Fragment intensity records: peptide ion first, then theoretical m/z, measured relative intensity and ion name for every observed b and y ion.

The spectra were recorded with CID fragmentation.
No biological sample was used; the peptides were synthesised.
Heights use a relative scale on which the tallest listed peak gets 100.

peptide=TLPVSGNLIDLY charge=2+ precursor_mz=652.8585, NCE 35
215.139;7 <b2>,
295.165;17 <y2>,
312.192;7 <b3>,
410.192;27 <y3>,
411.260;45 <b4>,
498.292;12 <b5>,
523.276;30 <y4>,
555.314;8 <b6>,
636.360;95 <y5>,
669.357;12 <b7>,
750.403;5 <y6>,
782.441;25 <b8>,
807.425;8 <y7>,
894.457;60 <y8>,
895.525;100 <b9>,
993.525;3 <y9>,
1010.552;42 <b10>,
1090.578;5 <y10>,
1123.636;48 <b11>

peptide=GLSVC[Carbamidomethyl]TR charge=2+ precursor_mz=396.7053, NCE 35
171.113;18 <b2>,
175.119;1 <y1>,
258.145;7 <b3>,
276.167;3 <y2>,
311.652;23 <y5²⁺>,
357.213;6 <b4>,
368.195;100 <y6²⁺>,
436.197;21 <y3>,
517.244;2 <b5>,
535.266;12 <y4>,
622.298;67 <y5>,
735.382;3 <y6>

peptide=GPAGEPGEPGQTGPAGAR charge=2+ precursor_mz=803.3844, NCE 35
303.178;1 <y3>,
412.183;12 <b5>,
456.238;4 <y10²⁺>,
471.267;5 <y5>,
509.235;2 <b6>,
528.289;6 <y6>,
566.257;4 <b7>,
597.797;52 <y13²⁺>,
629.337;8 <y7>,
662.318;2 <y14²⁺>,
690.829;5 <y15²⁺>,
695.299;35 <b8>,
726.347;3 <y16²⁺>,
757.395;2 <y8>,
774.874;2 <y17²⁺>,
814.417;1 <y9>,
911.469;98 <y10>,
977.432;3 <b11>,
1040.512;5 <y11>,
1078.480;3 <b12>,
1097.533;4 <y12>,
1135.501;2 <b13>,
1194.586;100 <y13>,
1303.591;1 <b15>,
1380.650;1 <y15>,
1431.650;2 <b17>

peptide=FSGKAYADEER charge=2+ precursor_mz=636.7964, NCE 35
235.108;2 <b2>,
304.162;22 <y2>,
420.224;12 <b4>,
420.698;2 <b8²⁺>,
433.204;22 <y3>,
491.261;35 <b5>,
519.746;32 <y9²⁺>,
548.231;11 <y4>,
563.262;26 <y10²⁺>,
619.268;51 <y5>,
654.325;8 <b6>,
725.362;5 <b7>,
782.332;74 <y6>,
840.389;15 <b8>,
853.369;100 <y7>,
969.431;14 <b9>,
981.464;3 <y8>,
1038.485;8 <y9>,
1098.474;5 <b10>

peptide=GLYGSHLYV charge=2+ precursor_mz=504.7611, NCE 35
171.113;9 <b2>,
281.150;12 <y2>,
334.176;12 <b3>,
391.198;4 <b4>,
394.234;2 <y3>,
419.708;100 <y7²⁺>,
446.222;75 <b8²⁺>,
476.250;2 <y8²⁺>,
478.230;2 <b5>,
531.293;3 <y4>,
615.289;4 <b6>,
618.325;6 <y5>,
675.346;43 <y6>,
728.373;21 <b7>,
838.409;55 <y7>,
891.436;76 <b8>

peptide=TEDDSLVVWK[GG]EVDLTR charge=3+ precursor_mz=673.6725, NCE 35
231.098;13 <b2>,
276.167;5 <y2>,
346.124;3 <b3>,
389.251;10 <y3>,
461.151;3 <b4>,
487.767;18 <y7²⁺>,
504.278;20 <y4>,
548.183;3 <b5>,
580.807;38 <y8²⁺>,
603.346;16 <y5>,
630.341;23 <y9²⁺>,
644.314;5 <b10²⁺>,
661.268;7 <b6>,
679.875;3 <y10²⁺>,
708.836;4 <b11²⁺>,
732.389;22 <y6>,
736.417;8 <y11²⁺>,
758.370;4 <b12²⁺>,
760.336;8 <b7>,
779.933;14 <y12²⁺>,
815.883;5 <b13²⁺>,
837.446;22 <y13²⁺>,
859.404;10 <b8>,
872.425;3 <b14²⁺>,
894.960;100 <y14²⁺>,
922.949;2 <b15²⁺>,
959.481;7 <y15²⁺>,
974.527;8 <y7>,
1045.484;3 <b9>,
1160.606;7 <y8>,
1259.674;5 <y9>,
1358.743;1 <y10>

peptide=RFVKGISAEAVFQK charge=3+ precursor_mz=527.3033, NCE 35
211.624;3 <y3²⁺>,
261.158;2 <y4²⁺>,
266.174;4 <b4²⁺>,
275.171;11 <y2>,
294.684;8 <b5²⁺>,
304.177;10 <b2>,
351.227;40 <b6²⁺>,
361.198;4 <y6²⁺>,
394.742;10 <b7²⁺>,
396.716;7 <y7²⁺>,
403.245;58 <b3>,
422.240;61 <y3>,
430.261;23 <b8²⁺>,
440.232;17 <y8²⁺>,
494.782;27 <b9²⁺>,
496.774;11 <y9²⁺>,
521.308;37 <y4>,
530.301;9 <b10²⁺>,
531.340;59 <b4>,
579.835;88 <b11²⁺>,
588.362;27 <b5>,
589.332;23 <y11²⁺>,
592.345;87 <y5>,
638.867;5 <y12²⁺>,
653.369;42 <b12²⁺>,
701.446;41 <b6>,
712.401;14 <y13²⁺>,
717.399;62 <b13²⁺>,
721.388;83 <y6>,
788.478;7 <b7>,
792.425;67 <y7>,
859.515;5 <b8>,
879.457;100 <y8>,
988.557;4 <b9>,
992.541;3 <y9>,
1049.563;8 <y10>,
1059.595;3 <b10>,
1158.663;4 <b11>,
1305.731;2 <b12>

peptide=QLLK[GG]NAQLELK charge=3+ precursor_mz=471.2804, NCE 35
147.113;7 <y1>,
242.150;9 <b2>,
251.665;4 <y4²⁺>,
260.197;43 <y2>,
299.190;2 <b4²⁺>,
315.695;11 <y5²⁺>,
351.213;24 <y6²⁺>,
355.234;6 <b3>,
356.211;6 <b5²⁺>,
389.239;24 <y3>,
391.730;22 <b6²⁺>,
408.235;23 <y7²⁺>,
455.759;6 <b7²⁺>,
502.324;100 <y4>,
512.301;8 <b8²⁺>,
529.304;31 <y8²⁺>,
576.822;18 <b9²⁺>,
585.846;32 <y9²⁺>,
597.372;2 <b4>,
630.382;97 <y5>,
633.364;5 <b10²⁺>,
642.388;4 <y10²⁺>,
701.419;21 <y6>,
711.415;2 <b5>,
782.452;2 <b6>,
815.462;12 <y7>

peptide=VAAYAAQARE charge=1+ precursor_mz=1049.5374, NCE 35
304.162;1 <y2>,
375.199;6 <y3>,
405.213;6 <b4>,
476.250;12 <b5>,
503.257;6 <y4>,
547.287;16 <b6>,
574.294;7 <y5>,
645.331;10 <y6>,
675.346;19 <b7>,
746.383;16 <b8>,
808.395;10 <y7>,
879.432;12 <y8>,
902.484;100 <b9>,
950.469;4 <y9>

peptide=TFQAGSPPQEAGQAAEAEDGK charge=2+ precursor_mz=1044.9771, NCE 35
377.182;2 <b3>,
448.204;6 <y4>,
519.241;5 <y5>,
523.741;2 <y11²⁺>,
588.262;4 <y12²⁺>,
592.273;8 <b6>,
648.284;9 <y6>,
689.325;11 <b7>,
700.818;2 <y14²⁺>,
719.321;6 <y7>,
749.344;23 <y15²⁺>,
786.378;4 <b8>,
790.358;10 <y8>,
792.860;3 <y16²⁺>,
856.890;9 <y18²⁺>,
914.437;8 <b9>,
918.416;3 <y9>,
920.919;16 <y19²⁺>,
975.438;16 <y10>,
994.453;5 <y20²⁺>,
1114.516;4 <b11>,
1171.538;2 <b12>,
1175.517;3 <y12>,
1299.596;3 <b13>,
1370.634;6 <b14>,
1400.629;8 <y14>,
1441.671;7 <b15>,
1497.682;100 <y15>,
1570.713;6 <b16>,
1584.714;7 <y16>,
1641.750;11 <b17>,
1712.772;4 <y18>,
1770.793;3 <b18>,
1885.820;4 <b19>

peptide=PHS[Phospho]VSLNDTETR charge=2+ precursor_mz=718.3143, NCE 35
235.119;12 <b2>,
276.167;5 <y2>,
402.117;2 <b3>,
501.186;1 <b4>,
506.257;9 <y4>,
621.284;4 <y5>,
669.788;100 <y11²⁺>,
701.302;3 <b6>,
735.327;6 <y6>,
815.345;1 <b7>,
848.411;6 <y7>,
930.372;4 <b8>,
935.443;42 <y8>,
1034.511;7 <y9>,
1160.462;3 <b10>,
1201.510;6 <y10>

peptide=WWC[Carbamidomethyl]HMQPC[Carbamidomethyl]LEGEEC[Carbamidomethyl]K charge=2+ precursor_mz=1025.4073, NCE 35
307.143;2 <y2>,
373.166;4 <b2>,
432.692;1 <y7²⁺>,
436.186;4 <y3>,
512.707;2 <y8²⁺>,
533.197;5 <b3>,
561.234;1 <y9²⁺>,
565.229;2 <y4>,
622.250;19 <y5>,
625.263;4 <y10²⁺>,
650.265;1 <b9²⁺>,
670.255;6 <b4>,
690.783;2 <y11²⁺>,
743.297;5 <b11²⁺>,
751.293;9 <y6>,
759.313;8 <y12²⁺>,
801.296;15 <b5>,
807.818;6 <b12²⁺>,
839.328;28 <y13²⁺>,
864.377;4 <y7>,
929.355;56 <b6>,
932.368;8 <y14²⁺>,
952.355;3 <b14²⁺>,
1121.460;100 <y9>,
1186.438;4 <b8>,
1249.519;8 <y10>,
1299.522;9 <b9>,
1380.559;7 <y11>,
1428.565;20 <b10>,
1485.586;4 <b11>,
1517.618;14 <y12>,
1614.629;6 <b12>,
1677.649;4 <y13>,
1743.671;10 <b13>,
1903.702;2 <b14>

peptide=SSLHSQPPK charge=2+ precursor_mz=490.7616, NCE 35
147.113;11 <y1>,
175.071;22 <b2>,
213.111;11 <b4²⁺>,
244.166;28 <y2>,
288.155;11 <b3>,
341.218;100 <y3>,
347.188;89 <y6²⁺>,
369.182;11 <b7²⁺>,
403.730;89 <y7²⁺>,
417.709;22 <b8²⁺>,
425.214;72 <b4>,
447.246;50 <y8²⁺>,
469.277;89 <y4>,
512.246;22 <b5>,
556.309;100 <y5>,
640.305;61 <b6>,
693.368;67 <y6>,
737.358;22 <b7>,
806.452;22 <y7>,
834.410;39 <b8>